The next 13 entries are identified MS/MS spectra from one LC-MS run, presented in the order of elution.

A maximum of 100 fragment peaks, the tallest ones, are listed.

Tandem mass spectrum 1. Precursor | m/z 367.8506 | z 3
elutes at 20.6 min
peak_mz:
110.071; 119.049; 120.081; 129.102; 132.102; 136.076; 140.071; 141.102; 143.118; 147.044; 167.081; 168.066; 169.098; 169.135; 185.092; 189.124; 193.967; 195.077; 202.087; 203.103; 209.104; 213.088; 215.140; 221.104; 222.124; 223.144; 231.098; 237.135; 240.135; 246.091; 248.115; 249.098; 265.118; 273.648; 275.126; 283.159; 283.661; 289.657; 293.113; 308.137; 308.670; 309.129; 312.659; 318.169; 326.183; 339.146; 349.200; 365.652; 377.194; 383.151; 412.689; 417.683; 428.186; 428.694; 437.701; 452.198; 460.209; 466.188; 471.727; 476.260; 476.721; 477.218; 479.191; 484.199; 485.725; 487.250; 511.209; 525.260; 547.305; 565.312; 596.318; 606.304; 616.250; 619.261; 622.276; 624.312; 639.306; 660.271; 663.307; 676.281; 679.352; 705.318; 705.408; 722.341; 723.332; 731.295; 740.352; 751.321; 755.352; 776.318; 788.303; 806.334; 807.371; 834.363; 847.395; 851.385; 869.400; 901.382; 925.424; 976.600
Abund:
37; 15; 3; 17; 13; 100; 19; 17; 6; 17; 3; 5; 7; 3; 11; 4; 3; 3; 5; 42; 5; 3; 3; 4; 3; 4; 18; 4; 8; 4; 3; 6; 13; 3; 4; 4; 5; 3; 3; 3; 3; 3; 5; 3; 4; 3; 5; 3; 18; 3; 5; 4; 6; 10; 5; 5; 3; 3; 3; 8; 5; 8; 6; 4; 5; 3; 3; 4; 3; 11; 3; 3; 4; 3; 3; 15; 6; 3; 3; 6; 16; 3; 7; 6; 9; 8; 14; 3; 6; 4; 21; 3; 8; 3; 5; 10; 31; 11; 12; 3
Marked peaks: 110.071 is immonium H | 132.102 is y1 | 203.103 is a2 | 213.088 is b2-H2O | 215.140 is y2-H2O | 231.098 is b2 | 312.659 is b5++ | 383.151 is internal HMN | 476.721 is b8-H2O++ | 484.199 is internal HMNT | 485.725 is b8++ | 487.250 is b4 | 511.209 is internal QHMN | 525.260 is internal KQHM | 596.318 is a5 | 606.304 is b5-H2O | 624.312 is b5 | 755.352 is b6 | 851.385 is b7-H2O | 869.400 is b7
Interpretation: TEKQHMNTI (confidence 0.99)

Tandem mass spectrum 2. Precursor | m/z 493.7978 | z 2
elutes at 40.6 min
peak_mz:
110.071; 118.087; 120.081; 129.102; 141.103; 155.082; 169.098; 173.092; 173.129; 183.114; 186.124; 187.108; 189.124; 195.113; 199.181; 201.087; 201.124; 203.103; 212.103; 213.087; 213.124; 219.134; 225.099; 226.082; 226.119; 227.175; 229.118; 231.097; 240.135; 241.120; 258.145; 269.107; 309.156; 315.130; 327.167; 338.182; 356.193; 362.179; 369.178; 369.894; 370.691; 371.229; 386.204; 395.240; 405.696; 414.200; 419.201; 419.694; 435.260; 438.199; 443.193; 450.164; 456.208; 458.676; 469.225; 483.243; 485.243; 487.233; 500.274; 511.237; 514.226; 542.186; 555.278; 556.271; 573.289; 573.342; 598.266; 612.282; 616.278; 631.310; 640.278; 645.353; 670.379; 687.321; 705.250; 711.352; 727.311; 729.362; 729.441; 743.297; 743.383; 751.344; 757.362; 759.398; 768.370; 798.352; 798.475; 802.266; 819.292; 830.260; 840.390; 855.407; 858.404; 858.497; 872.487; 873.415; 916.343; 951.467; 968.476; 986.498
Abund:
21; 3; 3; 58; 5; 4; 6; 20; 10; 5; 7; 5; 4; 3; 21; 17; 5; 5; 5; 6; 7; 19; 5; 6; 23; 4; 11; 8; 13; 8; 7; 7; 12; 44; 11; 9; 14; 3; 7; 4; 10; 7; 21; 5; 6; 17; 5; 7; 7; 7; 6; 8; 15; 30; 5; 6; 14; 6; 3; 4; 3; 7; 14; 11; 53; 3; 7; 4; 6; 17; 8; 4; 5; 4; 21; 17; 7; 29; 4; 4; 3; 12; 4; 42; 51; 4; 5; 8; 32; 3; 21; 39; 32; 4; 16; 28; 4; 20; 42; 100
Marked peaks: 118.087 is y1 | 189.124 is y2 | 240.135 is b2-H2O | 241.120 is b2-NH3 | 258.145 is b2 | 371.229 is b3 | 435.260 is b8++ | 670.379 is b6 | 798.475 is b7 | 858.497 is y8
Interpretation: KEIGELKAV (confidence 0.90)
Looks chimeric with: KELEMHSL (2+), giving 219.134 is y2 | 356.193 is y3 | 487.233 is y4 | 500.274 is b4 | 616.278 is y5 | 631.310 is b5 | 729.362 is y6 | 768.370 is b6 | 855.407 is b7 | 858.404 is y7

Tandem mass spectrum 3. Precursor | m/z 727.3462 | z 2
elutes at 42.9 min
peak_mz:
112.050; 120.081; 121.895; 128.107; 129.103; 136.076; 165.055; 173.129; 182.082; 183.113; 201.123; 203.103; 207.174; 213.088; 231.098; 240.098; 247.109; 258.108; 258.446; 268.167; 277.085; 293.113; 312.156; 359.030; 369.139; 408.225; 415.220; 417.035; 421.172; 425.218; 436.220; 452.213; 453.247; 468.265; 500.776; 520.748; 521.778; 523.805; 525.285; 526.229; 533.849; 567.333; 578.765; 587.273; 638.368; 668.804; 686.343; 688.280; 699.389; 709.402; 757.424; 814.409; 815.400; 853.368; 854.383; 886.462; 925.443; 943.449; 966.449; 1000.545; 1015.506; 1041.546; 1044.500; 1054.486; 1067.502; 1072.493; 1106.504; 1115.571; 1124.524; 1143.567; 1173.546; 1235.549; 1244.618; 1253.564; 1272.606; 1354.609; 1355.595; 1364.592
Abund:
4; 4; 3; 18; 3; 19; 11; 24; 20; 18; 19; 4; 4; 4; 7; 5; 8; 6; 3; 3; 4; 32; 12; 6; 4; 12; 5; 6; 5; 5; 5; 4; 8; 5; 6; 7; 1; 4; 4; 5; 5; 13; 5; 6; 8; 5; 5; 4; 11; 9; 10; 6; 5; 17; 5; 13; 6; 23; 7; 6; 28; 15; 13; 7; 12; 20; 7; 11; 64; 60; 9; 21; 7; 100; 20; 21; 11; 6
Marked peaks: 136.076 is immonium Y | 173.129 is a2 | 182.082 is y1 | 183.113 is b2-H2O | 201.123 is b2 | 203.103 is internal TE-CO | 213.088 is internal TE-H2O | 231.098 is internal TE | 240.098 is internal EQ-H2O | 258.108 is internal EQ | 293.113 is y2-H2O | 312.156 is b3-H2O | 421.172 is y3-H2O | 668.804 is y11-H2O++ | 757.424 is b7 | 853.368 is y6 | 886.462 is b8 | 966.449 is y7 | 1015.506 is b9 | 1067.502 is y8 | 1106.504 is y9-H2O | 1115.571 is a10 | 1124.524 is y9 | 1143.567 is b10 | 1235.549 is y10-H2O | 1244.618 is a11 | 1253.564 is y10 | 1272.606 is b11 | 1354.609 is y11
Interpretation: VTEGTIREEQEY (confidence 0.99)

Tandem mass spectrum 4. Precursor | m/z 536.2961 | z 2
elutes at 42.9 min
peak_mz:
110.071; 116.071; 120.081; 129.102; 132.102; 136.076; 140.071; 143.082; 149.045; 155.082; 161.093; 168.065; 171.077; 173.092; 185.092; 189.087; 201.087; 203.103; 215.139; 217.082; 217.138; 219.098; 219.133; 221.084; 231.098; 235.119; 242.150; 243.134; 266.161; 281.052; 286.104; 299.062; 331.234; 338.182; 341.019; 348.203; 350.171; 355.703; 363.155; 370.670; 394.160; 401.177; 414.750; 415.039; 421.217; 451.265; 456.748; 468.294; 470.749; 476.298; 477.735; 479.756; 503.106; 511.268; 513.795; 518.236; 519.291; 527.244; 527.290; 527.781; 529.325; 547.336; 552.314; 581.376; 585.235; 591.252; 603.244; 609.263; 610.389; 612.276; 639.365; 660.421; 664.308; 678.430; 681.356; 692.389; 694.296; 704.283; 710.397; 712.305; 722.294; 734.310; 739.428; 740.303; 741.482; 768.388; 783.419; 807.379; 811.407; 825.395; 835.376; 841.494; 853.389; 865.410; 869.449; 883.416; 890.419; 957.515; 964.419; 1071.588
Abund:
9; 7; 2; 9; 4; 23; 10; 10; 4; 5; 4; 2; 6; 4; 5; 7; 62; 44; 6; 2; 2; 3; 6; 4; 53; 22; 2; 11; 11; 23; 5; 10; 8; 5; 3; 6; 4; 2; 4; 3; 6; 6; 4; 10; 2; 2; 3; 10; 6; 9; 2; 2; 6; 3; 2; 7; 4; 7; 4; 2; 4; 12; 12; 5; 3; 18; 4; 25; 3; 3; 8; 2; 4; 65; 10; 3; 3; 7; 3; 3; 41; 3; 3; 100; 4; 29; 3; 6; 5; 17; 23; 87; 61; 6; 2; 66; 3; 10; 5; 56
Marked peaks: 110.071 is immonium H | 132.102 is y1 | 136.076 is immonium Y | 203.103 is a2 | 231.098 is b2 | 331.234 is y3 | 348.203 is internal PLH | 394.160 is b3 | 451.265 is y4-NH3 | 468.294 is y4 | 470.749 is b8++ | 476.298 is internal PLHK | 511.268 is internal YPLH | 527.290 is p-H2O++ | 527.781 is p-NH3++ | 547.336 is internal PLHKA | 581.376 is y5 | 678.430 is y6 | 841.494 is y7 | 869.449 is b7 | 1071.588 is p
Interpretation: TEYPLHKAI (confidence 0.99)
Looks chimeric with: STDSETLRY (2+), giving 189.087 is b2 | 338.182 is y2 | 552.314 is y4 | 681.356 is y5 | 768.388 is y6 | 883.416 is y7 | 890.419 is b8

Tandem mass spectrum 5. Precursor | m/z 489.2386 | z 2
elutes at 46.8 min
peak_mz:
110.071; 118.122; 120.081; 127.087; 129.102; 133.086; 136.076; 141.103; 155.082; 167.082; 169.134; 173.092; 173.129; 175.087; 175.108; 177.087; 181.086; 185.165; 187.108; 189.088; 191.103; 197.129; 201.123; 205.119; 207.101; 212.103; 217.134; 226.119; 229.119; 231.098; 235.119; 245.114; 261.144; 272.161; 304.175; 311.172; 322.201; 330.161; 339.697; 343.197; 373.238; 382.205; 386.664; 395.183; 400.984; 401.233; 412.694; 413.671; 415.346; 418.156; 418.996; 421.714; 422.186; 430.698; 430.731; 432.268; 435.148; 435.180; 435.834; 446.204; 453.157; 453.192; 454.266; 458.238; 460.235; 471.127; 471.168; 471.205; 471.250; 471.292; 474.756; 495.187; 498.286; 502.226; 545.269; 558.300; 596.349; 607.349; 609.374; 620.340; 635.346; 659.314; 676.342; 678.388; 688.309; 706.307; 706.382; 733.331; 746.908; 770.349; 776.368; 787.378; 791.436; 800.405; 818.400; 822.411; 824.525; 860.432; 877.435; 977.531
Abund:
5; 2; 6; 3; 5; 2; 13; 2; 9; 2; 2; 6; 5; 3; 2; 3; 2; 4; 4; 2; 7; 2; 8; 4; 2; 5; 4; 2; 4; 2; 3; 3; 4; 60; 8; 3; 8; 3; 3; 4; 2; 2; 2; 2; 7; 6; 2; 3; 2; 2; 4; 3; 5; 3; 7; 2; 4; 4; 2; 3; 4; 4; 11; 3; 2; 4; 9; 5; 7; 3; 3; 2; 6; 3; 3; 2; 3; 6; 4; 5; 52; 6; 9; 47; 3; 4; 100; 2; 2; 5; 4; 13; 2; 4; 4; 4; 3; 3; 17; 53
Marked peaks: 120.081 is immonium F | 169.134 is a2 | 173.092 is y2-H2O | 191.103 is y2 | 197.129 is b2 | 311.172 is b3 | 458.238 is b4 | 502.226 is y5-H2O | 545.269 is b5 | 659.314 is b6 | 770.349 is b7-NH3 | 787.378 is b7
Interpretation: VPNFSNQTA (confidence 0.90)

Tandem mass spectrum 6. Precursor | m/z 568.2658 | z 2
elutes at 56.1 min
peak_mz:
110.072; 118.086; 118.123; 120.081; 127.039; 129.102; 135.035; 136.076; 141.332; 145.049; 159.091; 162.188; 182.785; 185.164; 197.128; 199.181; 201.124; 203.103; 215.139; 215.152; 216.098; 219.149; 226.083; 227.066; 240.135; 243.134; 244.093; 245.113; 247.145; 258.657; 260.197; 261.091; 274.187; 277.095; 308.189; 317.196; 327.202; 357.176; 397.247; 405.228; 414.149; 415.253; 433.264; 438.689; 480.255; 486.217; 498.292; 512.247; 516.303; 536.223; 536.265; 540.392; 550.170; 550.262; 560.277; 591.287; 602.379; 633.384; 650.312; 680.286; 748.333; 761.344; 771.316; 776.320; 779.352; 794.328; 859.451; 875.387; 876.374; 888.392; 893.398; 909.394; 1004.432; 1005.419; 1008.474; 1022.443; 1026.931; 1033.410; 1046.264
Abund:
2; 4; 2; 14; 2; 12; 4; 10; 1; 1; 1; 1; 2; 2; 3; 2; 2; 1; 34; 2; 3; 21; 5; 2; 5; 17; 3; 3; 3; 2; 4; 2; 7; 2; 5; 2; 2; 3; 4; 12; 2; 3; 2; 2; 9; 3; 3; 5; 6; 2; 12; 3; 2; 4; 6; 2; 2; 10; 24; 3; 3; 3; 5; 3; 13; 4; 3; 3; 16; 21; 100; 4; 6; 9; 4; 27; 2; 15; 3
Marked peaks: 118.086 is y1 | 215.139 is a2 | 216.098 is internal EN-CO | 226.083 is internal EN-H2O | 243.134 is b2 | 244.093 is internal EN | 274.187 is y2 | 357.176 is b3 | 405.228 is y3 | 438.689 is y7-NH3++ | 486.217 is b4 | 536.265 is y4 | 650.312 is y5 | 761.344 is y6-H2O | 779.352 is y6 | 875.387 is y7-H2O | 876.374 is y7-NH3 | 893.398 is y7 | 1004.432 is y8-H2O | 1005.419 is y8-NH3 | 1022.443 is y8
Interpretation: LENENMMRV (confidence 0.99)

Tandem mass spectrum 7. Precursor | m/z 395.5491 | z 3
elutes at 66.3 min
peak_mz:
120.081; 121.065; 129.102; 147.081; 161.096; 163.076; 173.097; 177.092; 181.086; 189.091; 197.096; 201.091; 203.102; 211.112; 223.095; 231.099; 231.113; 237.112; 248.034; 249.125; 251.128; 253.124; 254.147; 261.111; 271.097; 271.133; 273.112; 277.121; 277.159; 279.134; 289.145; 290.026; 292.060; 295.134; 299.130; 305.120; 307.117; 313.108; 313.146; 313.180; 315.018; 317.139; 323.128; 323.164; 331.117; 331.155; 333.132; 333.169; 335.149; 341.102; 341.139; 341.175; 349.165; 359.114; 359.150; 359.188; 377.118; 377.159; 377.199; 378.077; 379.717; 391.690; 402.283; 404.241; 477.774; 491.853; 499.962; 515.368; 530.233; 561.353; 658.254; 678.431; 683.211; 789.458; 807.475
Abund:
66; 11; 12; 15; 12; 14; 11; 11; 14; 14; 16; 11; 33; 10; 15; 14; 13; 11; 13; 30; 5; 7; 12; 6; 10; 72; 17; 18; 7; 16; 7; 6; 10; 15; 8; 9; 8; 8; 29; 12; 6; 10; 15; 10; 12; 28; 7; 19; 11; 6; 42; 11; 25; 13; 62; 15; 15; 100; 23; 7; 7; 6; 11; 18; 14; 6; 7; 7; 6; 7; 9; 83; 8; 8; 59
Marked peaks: 120.081 is immonium F | 203.102 is a2 | 231.099 is b2 | 402.283 is y3 | 404.241 is y6++ | 477.774 is y7++ | 515.368 is y4 | 561.353 is internal YLRK | 678.431 is y5 | 789.458 is y6-H2O | 807.475 is y6
Interpretation: TEFEYLRKV (confidence 0.99)

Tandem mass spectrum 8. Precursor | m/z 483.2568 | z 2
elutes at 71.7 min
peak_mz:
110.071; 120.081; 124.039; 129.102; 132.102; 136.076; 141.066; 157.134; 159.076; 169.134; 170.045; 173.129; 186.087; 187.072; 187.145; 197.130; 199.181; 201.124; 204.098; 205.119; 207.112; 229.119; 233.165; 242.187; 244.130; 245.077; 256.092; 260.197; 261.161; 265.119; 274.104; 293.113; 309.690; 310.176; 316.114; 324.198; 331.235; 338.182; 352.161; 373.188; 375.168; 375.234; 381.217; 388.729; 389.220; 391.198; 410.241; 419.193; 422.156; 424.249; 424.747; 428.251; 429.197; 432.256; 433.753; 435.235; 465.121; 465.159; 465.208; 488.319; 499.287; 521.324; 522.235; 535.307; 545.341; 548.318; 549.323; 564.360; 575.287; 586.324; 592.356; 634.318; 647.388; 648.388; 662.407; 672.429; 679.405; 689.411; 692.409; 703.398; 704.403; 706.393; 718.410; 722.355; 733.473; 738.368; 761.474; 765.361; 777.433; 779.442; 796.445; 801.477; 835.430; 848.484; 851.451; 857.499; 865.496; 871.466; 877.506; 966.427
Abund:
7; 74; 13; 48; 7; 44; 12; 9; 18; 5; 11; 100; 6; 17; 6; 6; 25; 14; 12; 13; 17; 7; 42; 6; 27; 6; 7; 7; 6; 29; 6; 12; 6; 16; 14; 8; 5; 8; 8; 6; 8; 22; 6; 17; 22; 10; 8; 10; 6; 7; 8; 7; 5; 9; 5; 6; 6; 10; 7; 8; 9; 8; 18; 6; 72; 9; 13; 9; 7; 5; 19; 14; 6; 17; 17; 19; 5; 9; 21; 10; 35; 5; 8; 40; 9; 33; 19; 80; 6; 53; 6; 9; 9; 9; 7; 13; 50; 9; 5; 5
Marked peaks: 120.081 is immonium F | 132.102 is y1 | 159.076 is a2 | 187.072 is b2 | 256.092 is b3-H2O | 274.104 is b3 | 375.234 is y3 | 381.217 is y7-H2O++ | 488.319 is y4 | 545.341 is y5 | 692.409 is y6 | 779.442 is y7
Interpretation: GESFGISRI (confidence 0.99)

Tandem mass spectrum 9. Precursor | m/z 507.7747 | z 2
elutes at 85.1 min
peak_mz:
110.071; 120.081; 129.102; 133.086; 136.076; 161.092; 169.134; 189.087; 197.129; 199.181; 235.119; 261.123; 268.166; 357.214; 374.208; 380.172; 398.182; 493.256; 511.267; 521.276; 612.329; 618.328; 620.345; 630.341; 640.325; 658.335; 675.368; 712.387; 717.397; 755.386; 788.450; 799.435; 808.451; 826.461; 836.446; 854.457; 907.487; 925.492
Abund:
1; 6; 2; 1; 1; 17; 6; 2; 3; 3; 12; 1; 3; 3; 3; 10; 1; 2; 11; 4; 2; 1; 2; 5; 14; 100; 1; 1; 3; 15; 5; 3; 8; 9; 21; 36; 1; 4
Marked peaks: 110.071 is immonium H | 120.081 is immonium F | 136.076 is immonium Y | 161.092 is y2 | 169.134 is internal PV-CO | 197.129 is internal PV | 235.119 is b2 | 261.123 is internal PY | 268.166 is internal PVA | 357.214 is y4 | 374.208 is internal PYL | 380.172 is b3-H2O | 398.182 is b3 | 493.256 is b4-H2O | 511.267 is b4 | 521.276 is internal PYLF | 618.328 is internal PYLFP | 630.341 is a5 | 640.325 is b5-H2O | 658.335 is b5 | 717.397 is internal PYLFPV | 755.386 is b6 | 826.461 is a7 | 836.446 is b7-H2O | 854.457 is b7 | 907.487 is b8-H2O | 925.492 is b8
Interpretation: HPYLFPVAA (confidence 0.99)

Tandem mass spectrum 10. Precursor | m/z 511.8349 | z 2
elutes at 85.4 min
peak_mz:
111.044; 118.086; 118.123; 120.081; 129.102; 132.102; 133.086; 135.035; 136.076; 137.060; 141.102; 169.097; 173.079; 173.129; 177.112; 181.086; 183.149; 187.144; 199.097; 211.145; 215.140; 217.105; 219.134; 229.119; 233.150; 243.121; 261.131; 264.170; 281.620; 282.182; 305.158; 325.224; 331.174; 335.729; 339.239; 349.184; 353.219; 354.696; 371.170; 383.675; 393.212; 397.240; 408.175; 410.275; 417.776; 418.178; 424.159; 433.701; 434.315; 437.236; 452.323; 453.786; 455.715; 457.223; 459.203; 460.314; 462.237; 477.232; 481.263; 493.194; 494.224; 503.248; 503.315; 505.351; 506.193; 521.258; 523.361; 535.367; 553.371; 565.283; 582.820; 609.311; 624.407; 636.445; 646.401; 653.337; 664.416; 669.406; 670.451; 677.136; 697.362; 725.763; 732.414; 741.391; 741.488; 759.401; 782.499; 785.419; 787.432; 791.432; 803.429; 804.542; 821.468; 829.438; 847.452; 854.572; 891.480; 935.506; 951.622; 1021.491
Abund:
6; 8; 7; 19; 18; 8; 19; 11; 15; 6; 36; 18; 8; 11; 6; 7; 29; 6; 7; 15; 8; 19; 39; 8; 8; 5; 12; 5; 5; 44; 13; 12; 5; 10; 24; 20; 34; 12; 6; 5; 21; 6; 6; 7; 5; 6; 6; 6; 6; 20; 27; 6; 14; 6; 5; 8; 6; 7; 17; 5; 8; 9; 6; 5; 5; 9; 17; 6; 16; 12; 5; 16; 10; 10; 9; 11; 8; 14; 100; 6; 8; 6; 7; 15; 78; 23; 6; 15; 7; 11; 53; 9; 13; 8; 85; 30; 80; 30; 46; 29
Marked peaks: 118.086 is y1 | 141.102 is a2 | 169.097 is b2 | 219.134 is y2 | 264.170 is b3-H2O | 282.182 is b3 | 325.224 is a4 | 335.729 is y6++ | 339.239 is internal PLK | 353.219 is b4 | 410.275 is internal APLK | 452.323 is internal PLKI | 460.314 is y4 | 553.371 is internal PLKIT | 670.451 is y6 | 741.488 is y7 | 804.542 is b8 | 854.572 is y8 | 951.622 is y9
Interpretation: APIAPLKITV (confidence 0.99)

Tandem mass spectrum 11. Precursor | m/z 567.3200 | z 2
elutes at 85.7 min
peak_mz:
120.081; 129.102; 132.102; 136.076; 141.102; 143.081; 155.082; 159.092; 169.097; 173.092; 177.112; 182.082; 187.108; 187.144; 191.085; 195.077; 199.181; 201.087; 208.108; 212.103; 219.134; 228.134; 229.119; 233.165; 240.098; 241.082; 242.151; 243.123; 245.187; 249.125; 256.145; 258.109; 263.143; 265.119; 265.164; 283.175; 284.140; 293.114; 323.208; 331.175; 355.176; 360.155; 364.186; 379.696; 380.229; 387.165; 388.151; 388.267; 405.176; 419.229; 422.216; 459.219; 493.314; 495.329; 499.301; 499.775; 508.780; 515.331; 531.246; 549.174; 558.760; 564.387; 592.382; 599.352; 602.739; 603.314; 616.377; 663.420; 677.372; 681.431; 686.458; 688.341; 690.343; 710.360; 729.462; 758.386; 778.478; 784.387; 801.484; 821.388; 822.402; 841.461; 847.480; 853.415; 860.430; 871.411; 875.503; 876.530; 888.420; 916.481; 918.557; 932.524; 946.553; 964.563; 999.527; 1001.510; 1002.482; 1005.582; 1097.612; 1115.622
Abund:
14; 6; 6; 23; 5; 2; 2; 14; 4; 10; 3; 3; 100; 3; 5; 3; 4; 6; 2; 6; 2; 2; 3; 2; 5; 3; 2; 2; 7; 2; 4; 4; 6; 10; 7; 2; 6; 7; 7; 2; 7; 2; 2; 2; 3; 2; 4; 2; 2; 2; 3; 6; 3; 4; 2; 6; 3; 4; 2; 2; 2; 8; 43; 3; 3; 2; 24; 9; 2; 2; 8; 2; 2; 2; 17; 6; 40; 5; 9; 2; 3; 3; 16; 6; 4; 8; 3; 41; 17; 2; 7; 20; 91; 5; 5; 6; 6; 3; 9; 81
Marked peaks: 120.081 is immonium F | 228.134 is y2-H2O | 229.119 is y2-NH3 | 240.098 is b2-H2O | 241.082 is b2-NH3 | 258.109 is b2 | 379.696 is b6-NH3++ | 387.165 is b3-H2O | 388.151 is b3-NH3 | 405.176 is b3 | 499.775 is b8-H2O++ | 508.780 is b8++ | 515.331 is y4 | 599.352 is y5-NH3 | 616.377 is y5 | 729.462 is y6 | 758.386 is b6-NH3 | 876.530 is y7 | 999.527 is b8-NH3 | 1005.582 is y8
Interpretation: QEFLTRLQV (confidence 0.99)

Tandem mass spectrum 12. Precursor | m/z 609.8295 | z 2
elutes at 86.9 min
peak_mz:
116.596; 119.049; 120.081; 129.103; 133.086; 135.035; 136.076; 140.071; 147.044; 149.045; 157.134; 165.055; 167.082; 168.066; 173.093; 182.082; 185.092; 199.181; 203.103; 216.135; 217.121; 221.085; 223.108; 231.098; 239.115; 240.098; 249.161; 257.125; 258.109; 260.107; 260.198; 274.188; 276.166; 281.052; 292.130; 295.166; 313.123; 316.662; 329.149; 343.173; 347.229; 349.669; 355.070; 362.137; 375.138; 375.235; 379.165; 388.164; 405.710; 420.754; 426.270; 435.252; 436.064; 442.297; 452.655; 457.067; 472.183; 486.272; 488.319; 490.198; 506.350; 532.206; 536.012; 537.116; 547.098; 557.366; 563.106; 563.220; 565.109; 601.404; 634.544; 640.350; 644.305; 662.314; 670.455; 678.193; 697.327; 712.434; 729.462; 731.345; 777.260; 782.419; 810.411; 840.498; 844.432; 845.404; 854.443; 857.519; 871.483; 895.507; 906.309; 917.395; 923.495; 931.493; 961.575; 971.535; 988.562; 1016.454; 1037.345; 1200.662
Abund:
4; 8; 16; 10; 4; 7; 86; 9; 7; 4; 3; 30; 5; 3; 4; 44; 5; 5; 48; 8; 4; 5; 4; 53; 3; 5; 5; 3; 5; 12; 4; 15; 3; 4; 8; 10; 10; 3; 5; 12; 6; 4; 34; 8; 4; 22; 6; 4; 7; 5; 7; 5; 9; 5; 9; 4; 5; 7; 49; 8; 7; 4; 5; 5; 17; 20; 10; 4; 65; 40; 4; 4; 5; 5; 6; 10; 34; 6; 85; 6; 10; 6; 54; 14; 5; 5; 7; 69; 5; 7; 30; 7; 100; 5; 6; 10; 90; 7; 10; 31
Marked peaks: 203.103 is a2 | 231.098 is b2 | 274.188 is y2 | 362.137 is b3 | 375.235 is y3 | 388.164 is internal MQQ | 420.754 is y7-NH3++ | 472.183 is b4-H2O | 486.272 is y8-NH3++ | 488.319 is y4 | 490.198 is b4 | 601.404 is y5 | 712.434 is y6-NH3 | 729.462 is y6 | 731.345 is b6 | 840.498 is y7-NH3 | 857.519 is y7 | 971.535 is y8-NH3 | 988.562 is y8
Interpretation: TEMQQILTRV (confidence 0.99)

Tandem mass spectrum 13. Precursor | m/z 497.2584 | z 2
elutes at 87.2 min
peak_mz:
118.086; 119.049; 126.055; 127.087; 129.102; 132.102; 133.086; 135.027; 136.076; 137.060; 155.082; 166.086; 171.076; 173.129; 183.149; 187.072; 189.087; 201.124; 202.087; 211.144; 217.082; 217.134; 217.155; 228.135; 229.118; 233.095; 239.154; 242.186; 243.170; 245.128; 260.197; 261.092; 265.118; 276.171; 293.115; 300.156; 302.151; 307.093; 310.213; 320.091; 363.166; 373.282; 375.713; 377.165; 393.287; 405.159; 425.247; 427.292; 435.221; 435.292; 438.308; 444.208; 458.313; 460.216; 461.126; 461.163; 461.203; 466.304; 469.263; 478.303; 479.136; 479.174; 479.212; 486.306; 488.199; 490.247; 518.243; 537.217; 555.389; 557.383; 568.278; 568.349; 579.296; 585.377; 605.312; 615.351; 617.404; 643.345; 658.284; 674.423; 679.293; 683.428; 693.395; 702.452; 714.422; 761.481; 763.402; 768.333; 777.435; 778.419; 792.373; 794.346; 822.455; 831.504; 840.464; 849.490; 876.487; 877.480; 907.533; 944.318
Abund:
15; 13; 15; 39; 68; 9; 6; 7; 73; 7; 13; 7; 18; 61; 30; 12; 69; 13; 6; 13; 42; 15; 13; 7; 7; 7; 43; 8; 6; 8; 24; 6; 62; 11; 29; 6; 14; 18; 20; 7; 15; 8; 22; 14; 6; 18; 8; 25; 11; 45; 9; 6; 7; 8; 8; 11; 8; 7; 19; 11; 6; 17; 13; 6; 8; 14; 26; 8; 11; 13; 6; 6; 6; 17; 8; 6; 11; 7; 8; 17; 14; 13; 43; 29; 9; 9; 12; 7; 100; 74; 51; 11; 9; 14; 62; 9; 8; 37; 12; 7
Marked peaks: 132.102 is y1 | 189.087 is a2 | 217.082 is b2 | 242.186 is y2-H2O | 243.170 is y2-NH3 | 260.197 is y2 | 320.091 is b3 | 373.282 is y3 | 617.404 is y5 | 674.423 is y6 | 777.435 is y7
Interpretation: SECGPFIKL (confidence 0.99)
Looks chimeric with: YEFKPIVV (2+), giving 118.086 is y1 | 217.155 is y2 | 293.115 is b2 | 427.292 is y4 | 555.389 is y5 | 568.278 is b4 | 702.452 is y6 | 778.419 is b6 | 831.504 is y7 | 877.480 is b7

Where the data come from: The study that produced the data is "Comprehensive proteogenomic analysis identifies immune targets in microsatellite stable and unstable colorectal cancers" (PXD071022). Species: Homo sapiens. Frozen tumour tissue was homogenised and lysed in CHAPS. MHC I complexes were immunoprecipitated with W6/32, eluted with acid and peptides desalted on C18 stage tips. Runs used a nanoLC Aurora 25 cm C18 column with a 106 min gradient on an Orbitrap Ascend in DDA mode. Was there a digestion step? No, the peptides were measured without protease treatment. Spectrometer: Orbitrap Ascend.